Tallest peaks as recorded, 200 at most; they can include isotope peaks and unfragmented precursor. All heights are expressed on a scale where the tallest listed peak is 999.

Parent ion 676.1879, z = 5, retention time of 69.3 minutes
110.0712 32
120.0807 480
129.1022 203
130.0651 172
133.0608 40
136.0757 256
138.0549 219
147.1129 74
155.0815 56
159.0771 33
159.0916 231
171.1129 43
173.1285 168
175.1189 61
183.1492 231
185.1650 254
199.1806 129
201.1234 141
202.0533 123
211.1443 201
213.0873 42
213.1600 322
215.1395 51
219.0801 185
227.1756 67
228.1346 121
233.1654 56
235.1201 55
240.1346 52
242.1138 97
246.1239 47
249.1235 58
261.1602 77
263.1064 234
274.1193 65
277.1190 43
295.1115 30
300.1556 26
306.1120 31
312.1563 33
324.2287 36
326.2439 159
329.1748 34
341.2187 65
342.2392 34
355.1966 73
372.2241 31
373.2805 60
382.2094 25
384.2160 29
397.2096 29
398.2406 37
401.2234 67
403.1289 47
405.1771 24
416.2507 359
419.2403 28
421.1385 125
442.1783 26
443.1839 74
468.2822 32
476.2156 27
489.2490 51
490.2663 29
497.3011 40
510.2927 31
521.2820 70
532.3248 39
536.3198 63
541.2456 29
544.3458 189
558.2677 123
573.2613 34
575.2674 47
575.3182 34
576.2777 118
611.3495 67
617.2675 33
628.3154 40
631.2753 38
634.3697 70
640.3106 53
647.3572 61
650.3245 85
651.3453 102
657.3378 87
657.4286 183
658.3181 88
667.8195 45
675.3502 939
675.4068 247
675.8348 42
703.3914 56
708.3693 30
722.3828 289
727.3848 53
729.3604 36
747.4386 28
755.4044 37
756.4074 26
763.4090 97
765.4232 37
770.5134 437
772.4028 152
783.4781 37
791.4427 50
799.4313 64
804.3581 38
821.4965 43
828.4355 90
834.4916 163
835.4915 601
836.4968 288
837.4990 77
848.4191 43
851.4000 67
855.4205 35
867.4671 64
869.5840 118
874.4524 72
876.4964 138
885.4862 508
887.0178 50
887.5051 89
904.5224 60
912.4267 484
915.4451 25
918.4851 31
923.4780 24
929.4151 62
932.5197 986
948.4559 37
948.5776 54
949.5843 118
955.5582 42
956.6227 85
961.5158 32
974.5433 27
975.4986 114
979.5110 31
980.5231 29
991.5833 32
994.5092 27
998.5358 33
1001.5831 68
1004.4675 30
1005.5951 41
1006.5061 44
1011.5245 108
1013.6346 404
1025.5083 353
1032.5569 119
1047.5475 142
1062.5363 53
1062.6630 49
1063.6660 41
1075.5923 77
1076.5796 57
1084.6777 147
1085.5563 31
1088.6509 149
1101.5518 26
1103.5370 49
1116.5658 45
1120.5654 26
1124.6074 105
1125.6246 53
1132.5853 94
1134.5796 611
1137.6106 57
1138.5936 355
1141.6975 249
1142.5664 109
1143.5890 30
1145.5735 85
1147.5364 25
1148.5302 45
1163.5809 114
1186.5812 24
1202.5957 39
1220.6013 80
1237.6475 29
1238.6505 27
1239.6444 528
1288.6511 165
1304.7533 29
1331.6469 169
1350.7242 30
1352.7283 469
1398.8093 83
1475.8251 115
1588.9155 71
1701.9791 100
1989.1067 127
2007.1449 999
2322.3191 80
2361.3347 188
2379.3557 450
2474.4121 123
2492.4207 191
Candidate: KNM[Oxidation]VSVPLIGTTIPHAILGNYGAGSVLLKPATK
Certainty: very strong, 99%
Modified residues: oxidation on M3
Theoretical neutral mass: 3375.8952 Da
Precursor error: +2.3 ppm
Share of listed intensity explained: 29%
Bonds covered: 23 of 32
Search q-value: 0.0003
Observed mass: 3375.903 Da
Order not fixed by the main ion series: K1-V4, V6-P7, T11-I13, G19-N20, P30-T32
Fragment assignments:
2007.1449 → y20
885.4862 → b8
2379.3557 → y24
770.5134 → y7
1013.6346 → y10
416.2507 → y4
136.0757 → imm(Y)
1141.6975 → y12
129.1022 → y1-H2O
2492.4207 → y25
544.3458 → y5
2361.3347 → y24-H2O
657.4286 → y6
326.2439 → VLL internal
772.4028 → b7
1084.6777 → y11
1989.1067 → y20-H2O
2474.4121 → y25-H2O
558.2677 → b5-H2O
576.2777 → b5
869.5840 → y8
1475.8251 → y15
1701.9791 → y17
658.3181 → b6-NH3
657.3378 → b6-H2O
956.6227 → y9
2322.3191 → y23
147.1129 → y1
1588.9155 → y16
611.3495 → b6-CH4SO
867.4671 → b8-H2O
489.2490 → b4
887.0178 → y18++
955.5582 → y19++
532.3248 → PHAIL internal
398.2406 → y4-H2O
324.2287 → PLI internal
329.1748 → b6-H2O++
110.0712 → imm(H)
1304.7533 → y13
419.2403 → IPHA internal
Apparently also in the isolation window: AM[Oxidation]SDPIADFLTR, 2+, precursor 676.83. Ions: y1 175.1189, b2 219.0801, b3 306.1120, b4 421.1385, y4 536.3198, b6 631.2753, y5 651.3453, y6 722.3828, y8 932.5197, y9 1047.5475, y10 1134.5796

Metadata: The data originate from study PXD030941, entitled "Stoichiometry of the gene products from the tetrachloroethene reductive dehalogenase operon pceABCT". Peptides were produced with trypsin as the protease. The mass spectrometer was Orbitrap Exploris 480.